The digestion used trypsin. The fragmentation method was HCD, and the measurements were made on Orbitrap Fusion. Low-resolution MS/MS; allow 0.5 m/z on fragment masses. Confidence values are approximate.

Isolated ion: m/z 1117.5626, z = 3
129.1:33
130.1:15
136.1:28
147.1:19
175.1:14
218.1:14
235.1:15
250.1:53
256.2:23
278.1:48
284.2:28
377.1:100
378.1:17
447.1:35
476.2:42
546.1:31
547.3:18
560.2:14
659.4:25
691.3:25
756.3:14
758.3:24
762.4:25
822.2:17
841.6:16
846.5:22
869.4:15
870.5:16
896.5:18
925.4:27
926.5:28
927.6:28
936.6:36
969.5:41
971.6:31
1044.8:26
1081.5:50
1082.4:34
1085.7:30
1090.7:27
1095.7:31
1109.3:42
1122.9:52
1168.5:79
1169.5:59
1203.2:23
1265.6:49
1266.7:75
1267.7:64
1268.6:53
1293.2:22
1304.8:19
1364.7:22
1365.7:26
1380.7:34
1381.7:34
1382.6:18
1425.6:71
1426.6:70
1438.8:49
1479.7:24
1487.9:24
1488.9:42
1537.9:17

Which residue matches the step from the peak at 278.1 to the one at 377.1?
Gap: 99.0 | Match: valine (V) | Residue mass: 99.1

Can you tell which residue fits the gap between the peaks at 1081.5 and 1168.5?
The separation is 87.0, consistent with serine (S) at residue mass 87.0.

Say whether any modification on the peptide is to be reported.
No, none.

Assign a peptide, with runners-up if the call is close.
- NYVVYETTRNGQPWYVLVSGVYASKEEAK | 99%

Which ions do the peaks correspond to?
b3: 377.1
y11: 1168.5
b12: 1425.6
b12 isotope: 1426.6
y11 isotope: 1169.5
a2: 250.1
y10: 1081.5
b2: 278.1
b4 or y4: 476.2
b15++: 936.6
y13 isotope: 1381.7
y13: 1380.7
y10 isotope: 1082.4
y1-H2O: 129.1
imm. Y: 136.1
y8: 925.4
y6: 691.3
y7: 762.4
y14: 1479.7
y26++: 1487.9
y1: 147.1
b3 isotope: 378.1
y15++: 822.2
b7: 869.4
y2: 218.1